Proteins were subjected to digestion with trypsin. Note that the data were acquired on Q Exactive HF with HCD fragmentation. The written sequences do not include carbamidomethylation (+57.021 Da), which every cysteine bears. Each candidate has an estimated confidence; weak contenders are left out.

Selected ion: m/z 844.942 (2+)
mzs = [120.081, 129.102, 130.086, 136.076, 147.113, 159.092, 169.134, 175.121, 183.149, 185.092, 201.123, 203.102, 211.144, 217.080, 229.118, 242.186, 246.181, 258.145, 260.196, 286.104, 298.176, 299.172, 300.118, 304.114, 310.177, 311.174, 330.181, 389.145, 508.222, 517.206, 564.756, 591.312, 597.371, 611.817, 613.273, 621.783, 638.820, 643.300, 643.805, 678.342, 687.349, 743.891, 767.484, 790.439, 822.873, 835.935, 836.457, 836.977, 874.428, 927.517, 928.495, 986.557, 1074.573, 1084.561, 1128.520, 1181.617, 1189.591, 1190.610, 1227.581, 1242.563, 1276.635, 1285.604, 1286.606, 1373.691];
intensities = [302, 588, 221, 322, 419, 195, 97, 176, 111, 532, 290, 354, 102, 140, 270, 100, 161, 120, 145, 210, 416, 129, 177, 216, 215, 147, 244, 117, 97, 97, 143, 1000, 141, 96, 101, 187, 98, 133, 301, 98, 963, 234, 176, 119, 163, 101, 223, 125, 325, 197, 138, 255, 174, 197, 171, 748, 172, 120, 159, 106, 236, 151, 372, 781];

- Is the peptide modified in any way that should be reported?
  None to report.

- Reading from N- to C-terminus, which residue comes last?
  Lysine (K)

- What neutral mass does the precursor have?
  Mass (neutral) 1687.869 Da, computed as (m/z − 1.00728) × 2.

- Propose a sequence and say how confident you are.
  1) TTLPSDFCGLTHLVK (confidence 0.99)

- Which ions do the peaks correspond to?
  imm F 120.081 | y1-H2O 129.102 | y1-NH3 130.086 | y1 147.113 | b2-H2O 185.092 | b2 203.102 | y2 246.181 | b3-H2O 298.176 | internal PSD 300.118 | y5 597.371 | y11++ 638.820 | y12-H2O++ 678.342 | y12++ 687.349 | y13++ 743.891 | y7 767.484 | parent-H2O++ 835.935 | y8 927.517 | y9 1074.573 | y10 1189.591 | y11 1276.635 | y12 1373.691